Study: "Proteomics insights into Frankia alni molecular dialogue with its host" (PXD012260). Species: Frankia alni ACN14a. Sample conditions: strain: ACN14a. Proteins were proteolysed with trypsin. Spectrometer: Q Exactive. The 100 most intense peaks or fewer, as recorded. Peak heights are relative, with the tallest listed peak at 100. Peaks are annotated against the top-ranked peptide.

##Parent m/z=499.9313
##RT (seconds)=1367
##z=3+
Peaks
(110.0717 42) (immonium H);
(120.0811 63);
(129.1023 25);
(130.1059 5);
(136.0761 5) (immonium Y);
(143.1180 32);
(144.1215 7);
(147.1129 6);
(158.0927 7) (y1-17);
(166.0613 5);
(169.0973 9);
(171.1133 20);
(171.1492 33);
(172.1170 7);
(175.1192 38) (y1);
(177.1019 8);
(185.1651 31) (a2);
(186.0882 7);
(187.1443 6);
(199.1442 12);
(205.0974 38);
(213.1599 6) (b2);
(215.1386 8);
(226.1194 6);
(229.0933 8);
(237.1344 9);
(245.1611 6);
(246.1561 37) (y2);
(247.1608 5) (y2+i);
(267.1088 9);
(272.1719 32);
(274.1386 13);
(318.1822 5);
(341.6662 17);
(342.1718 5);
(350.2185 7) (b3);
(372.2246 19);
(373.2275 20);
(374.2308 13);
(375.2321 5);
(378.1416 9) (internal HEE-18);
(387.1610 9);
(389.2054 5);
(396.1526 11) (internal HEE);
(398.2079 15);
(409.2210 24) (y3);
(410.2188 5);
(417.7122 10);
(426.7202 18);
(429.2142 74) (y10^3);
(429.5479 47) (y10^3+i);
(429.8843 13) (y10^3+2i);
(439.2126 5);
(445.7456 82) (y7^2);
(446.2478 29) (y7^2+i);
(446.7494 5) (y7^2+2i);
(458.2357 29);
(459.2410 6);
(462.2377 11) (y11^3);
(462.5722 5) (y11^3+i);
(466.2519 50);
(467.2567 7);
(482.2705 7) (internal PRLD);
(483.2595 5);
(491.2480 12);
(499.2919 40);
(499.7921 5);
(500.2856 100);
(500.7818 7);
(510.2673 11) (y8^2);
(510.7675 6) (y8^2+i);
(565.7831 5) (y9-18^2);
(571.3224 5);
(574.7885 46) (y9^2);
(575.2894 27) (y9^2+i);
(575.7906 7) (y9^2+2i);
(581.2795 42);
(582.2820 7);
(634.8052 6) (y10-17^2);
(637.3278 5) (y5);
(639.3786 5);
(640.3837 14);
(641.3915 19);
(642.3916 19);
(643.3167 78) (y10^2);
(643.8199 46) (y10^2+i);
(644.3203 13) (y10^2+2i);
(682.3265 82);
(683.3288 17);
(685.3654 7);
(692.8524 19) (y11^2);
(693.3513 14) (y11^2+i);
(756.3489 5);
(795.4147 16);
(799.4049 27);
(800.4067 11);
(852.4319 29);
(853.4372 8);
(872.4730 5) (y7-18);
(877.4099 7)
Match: IVHEEPRLDYAR
Posterior probability: 99%
Modified residues: none; Formula: C66H104N20O20; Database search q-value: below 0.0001; Protein's organism: Frankia alni; Measured neutral mass: 1496.772 Da; Order not fixed by the main ion series: P6-R7, L8-D9
Likely also present: FGLTDGHPR, 2+, precursor 500.25. Ions: b2 205.10, y2 272.17, b3 318.18, y4 466.25, y5 581.28, y6 682.33, y7 795.41, y8 852.43